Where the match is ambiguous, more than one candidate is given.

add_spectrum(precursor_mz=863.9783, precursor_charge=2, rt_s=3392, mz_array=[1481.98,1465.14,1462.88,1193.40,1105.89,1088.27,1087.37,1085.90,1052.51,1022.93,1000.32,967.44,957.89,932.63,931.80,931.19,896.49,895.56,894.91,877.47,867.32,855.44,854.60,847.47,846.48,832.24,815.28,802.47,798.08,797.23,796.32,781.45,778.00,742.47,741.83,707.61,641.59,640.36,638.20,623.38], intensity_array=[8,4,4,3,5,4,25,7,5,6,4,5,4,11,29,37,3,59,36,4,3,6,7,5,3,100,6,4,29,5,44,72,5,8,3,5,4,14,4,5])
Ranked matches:
1. QGLDLIGVVPLDQNVF (very likely, 90%)
Calculated monoisotopic mass: 1725.9301 Da
Error: +6.9 ppm
Bonds covered: 4 of 15
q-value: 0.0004
Observed mass: 1725.942 Da
Peak annotations: 623.38 (b6-NH3), 640.36 (b6), 796.32 (b8), 797.23 (b8 iso1), 815.28 (y7-NH3), 832.24 (y7), 877.47 (b9-H2O), 895.56 (b9), 896.49 (b9 iso1), 931.19 (y8), 1087.37 (y10), 1088.27 (y10 iso1), 1462.88 (b14)

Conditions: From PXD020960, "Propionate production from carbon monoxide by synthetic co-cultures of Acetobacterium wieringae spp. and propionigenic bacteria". Species listed for the study: Acetobacterium wieringae and Anaerotignum neopropionicum DSM 3847. The sample: strain: Acetobacterium wieringae strain JM + Anaerotignum neopropionicum DSM 3847; material: cell pellet; treatment: carbon monoxide with 20 mM acetate; medium: basal medium with 1 mM formate, 0.1 g/L yeast extract, 20 mM acetate, CO/N2/CO2 (50:30:20) headspace; time: day 15; extract: SDS lysate, in-gel trypsin digest; fraction: gel slice 3. Protein cleavage by trypsin. Spectra from LTQ Orbitrap, fragmentation method CID. Low-resolution MS/MS; allow 0.5 m/z on fragment masses.